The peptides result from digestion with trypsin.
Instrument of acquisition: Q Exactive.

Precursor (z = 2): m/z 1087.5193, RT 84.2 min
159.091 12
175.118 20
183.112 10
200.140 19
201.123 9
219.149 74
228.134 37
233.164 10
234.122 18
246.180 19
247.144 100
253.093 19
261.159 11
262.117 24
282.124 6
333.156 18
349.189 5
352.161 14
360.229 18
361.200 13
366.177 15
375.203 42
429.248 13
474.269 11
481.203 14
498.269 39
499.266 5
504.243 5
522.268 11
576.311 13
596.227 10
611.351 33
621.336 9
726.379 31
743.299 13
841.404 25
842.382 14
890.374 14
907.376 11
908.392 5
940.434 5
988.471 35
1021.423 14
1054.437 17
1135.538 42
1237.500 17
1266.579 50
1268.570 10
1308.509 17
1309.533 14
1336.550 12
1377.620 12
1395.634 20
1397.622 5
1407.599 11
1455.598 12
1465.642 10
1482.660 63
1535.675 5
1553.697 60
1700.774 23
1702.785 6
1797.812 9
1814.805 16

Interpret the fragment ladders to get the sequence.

The precursor ion at m/z 1087.5193 carries charge 2+, so its neutral mass is 2173.024 Da.

y fragments, read from the C-terminus, starting with one water and one proton (19.018):
y2 246.180: +227.162 = a gap that may be K + V (this step gives no order)
y4 498.269: +252.089 = a gap that may be D + H (this step gives no order)
y5 611.351: +113.082 = L/I
y6 726.379: +115.028 = D
y7 841.404: +115.025 = D
y8 988.471: +147.067 = F
y9 1135.538: +147.067 = F
y10 1266.579: +131.041 = M
y11 1395.634: +129.055 = E
y12 1482.660: +87.026 = S
y13 1553.697: +71.037 = A
y14 1700.774: +147.077 = F
y15 1814.805: +114.031 = N
From the last y ion up to MH+: 359.23 = a gap of unknown composition

Take a proton (1.007) as the start and read the b series from the N-terminus:
b2 247.144: +246.137 = a gap that may be F + V (this step gives no order)
b3 360.229: +113.085 = L/I
b4 474.269: +114.040 = N
b5 621.336: +147.067 = F

These steps get as far as [246.137]LNFASEMFFDDL[252.089][227.162], leaving the gaps open. L = Leu or Ile.

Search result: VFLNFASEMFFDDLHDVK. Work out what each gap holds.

246.137 Da is VF, whose residues add up to 246.137.
252.089 Da is HD, whose residues add up to 252.086.
227.162 Da is VK, whose residues add up to 227.163.
Total: 2173.019 Da calculated, 2173.024 Da from the precursor.

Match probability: 0.99
Peaks accounted for: int. LN-28 200.140 | a2 219.149 | int. LN 228.134 | int. FL-28 233.164 | int. NF-28 234.122 | y2 246.180 | b2 247.144 | int. HD 253.093 | int. FL 261.159 | int. NF 262.117 | int. NFA 333.156 | int. HDV 352.161 | b3 360.229 | int. DLH 366.177 | int. FLN 375.203 | b4 474.269 | int. DDLH 481.203 | y4 498.269 | int. FLNF 522.268 | y5 611.351 | b5 621.336 | y6 726.379 | y7 841.404 | y14-17^2+ 842.382 | y8 988.471 | y9 1135.538 | y10 1266.579 | y11-18 1377.620 | y11 1395.634 | y12-17 1465.642 | y12 1482.660 | y13-18 1535.675 | y13 1553.697 | y14 1700.774 | y15 1814.805